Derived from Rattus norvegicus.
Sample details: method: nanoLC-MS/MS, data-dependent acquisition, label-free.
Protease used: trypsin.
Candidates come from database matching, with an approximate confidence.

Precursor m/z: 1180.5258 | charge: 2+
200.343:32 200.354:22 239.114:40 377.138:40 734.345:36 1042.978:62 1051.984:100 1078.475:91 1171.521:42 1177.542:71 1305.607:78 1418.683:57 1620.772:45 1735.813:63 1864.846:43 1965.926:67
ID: C(+57.02)PHTEDTTIQVTENGESSQAR, 0.99
Mods: carbamidomethylation on C1; Chemical formula: C93H150N30O40S; Share of listed intensity explained: 94%; Backbone bonds with an ion: 10 of 20; Source protein: Uromodulin (Umod, P27590); Protein positions: 530-550; Protein's organism: Rattus norvegicus; Residues whose order the peaks leave open: C1-P2, T12-N14, G15-R21
Peak labels:
239.114 → internal HT
377.138 → b3-H2O
734.345 → y7
1042.978 → y19-H2O++
1051.984 → y19++
1078.475 → y10
1171.521 → precursor-H2O++
1177.542 → y11
1305.607 → y12
1418.683 → y13
1620.772 → y15
1735.813 → y16
1864.846 → y17
1965.926 → y18